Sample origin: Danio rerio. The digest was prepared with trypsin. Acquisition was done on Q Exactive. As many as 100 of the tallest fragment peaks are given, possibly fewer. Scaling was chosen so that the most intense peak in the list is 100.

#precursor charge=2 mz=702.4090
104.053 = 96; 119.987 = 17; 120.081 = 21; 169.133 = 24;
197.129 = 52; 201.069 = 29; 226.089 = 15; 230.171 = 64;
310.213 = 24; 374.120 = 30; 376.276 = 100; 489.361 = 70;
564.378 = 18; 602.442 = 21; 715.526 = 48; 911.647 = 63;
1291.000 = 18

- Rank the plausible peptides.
  1. (ac)-MMSTPVILLK(tmt): 0.99

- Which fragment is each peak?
  immonium M	104.053
internal PV-CO	169.133
internal PV	197.129
intact tag	230.171
internal PVI	310.213
b3-H2O	374.120
y1	376.276
y2	489.361
y3	602.442
y4	715.526
y6	911.647

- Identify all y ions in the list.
  y1, y2, y3, y4 and y6.

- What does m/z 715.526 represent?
  m/z 715.526 is assigned as y4, that is, the last 4 residues (ILLK), charge 1+.